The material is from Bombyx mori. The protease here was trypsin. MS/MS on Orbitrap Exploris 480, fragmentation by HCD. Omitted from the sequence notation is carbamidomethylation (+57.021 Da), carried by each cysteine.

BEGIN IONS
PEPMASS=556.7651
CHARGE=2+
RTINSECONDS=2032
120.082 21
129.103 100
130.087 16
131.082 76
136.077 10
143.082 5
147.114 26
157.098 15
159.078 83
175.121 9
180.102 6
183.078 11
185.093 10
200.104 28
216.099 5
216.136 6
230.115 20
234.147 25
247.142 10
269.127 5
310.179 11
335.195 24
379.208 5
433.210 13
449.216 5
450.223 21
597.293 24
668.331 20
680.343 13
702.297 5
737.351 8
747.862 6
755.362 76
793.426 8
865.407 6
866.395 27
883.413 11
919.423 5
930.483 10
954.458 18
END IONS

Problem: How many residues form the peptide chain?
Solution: The peptide has 11 residues.

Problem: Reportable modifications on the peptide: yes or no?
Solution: No, nothing to report.

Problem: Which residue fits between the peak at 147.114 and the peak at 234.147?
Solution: The peaks are 87.033 apart, matching serine (S) with residue mass 87.032.

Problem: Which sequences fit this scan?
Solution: SAAQSAFDTSK
Est. probability: 99%
Other contenders: none close

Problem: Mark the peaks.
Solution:
120.082	immonium F
129.103	y1-H2O
130.087	y1-NH3
131.082	a2
143.082	int(AA)
147.114	y1
159.078	b2
200.104	int(AQ)
216.099	int(QS)
216.136	y2-H2O
230.115	b3
234.147	y2
335.195	y3
433.210	y8-H2O^2
450.223	y4
597.293	y5
668.331	y6
737.351	y7-H2O
755.362	y7
865.407	y8-H2O
866.395	y8-NH3
954.458	y9

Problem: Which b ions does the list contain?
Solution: b2 and b3.